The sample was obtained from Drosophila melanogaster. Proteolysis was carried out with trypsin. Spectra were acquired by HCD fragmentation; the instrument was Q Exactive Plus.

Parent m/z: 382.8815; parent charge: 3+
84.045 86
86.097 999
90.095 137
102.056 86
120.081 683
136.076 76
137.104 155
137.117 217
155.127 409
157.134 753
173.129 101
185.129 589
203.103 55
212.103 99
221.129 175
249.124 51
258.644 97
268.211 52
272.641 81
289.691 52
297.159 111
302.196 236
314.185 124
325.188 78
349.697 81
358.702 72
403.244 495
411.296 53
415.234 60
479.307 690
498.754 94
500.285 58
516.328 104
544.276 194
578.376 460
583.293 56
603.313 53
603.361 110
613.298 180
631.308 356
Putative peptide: FR(+10)TESLTFK(+8) 99%
Modified residues: a heavy SILAC label on R2 and a heavy SILAC label on K9
Monoisotopic mass: 1145.6200 Da
Precursor error: +2.3 ppm
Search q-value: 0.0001
From protein: Protein Pixie (pix, Q9VSS1)
Protein positions: 332-340
Protein's organism: Drosophila melanogaster
Fragment assignments: y_1 155.127, y_2 302.196, y_3 403.244, y_4 516.328, y_5 603.361, y_8++ 500.285, b_2 314.185, b_3 415.234, b_4 544.276, b_4++ 272.641, b_5 631.308, y_1-H2O 137.117, b_2-NH3 297.159, b_5-H2O 613.298, a_5 603.313, int TF-CO 221.129, int TF 249.124, immonium E-H2O 84.045, immonium L/I 86.097, immonium E 102.056, immonium F 120.081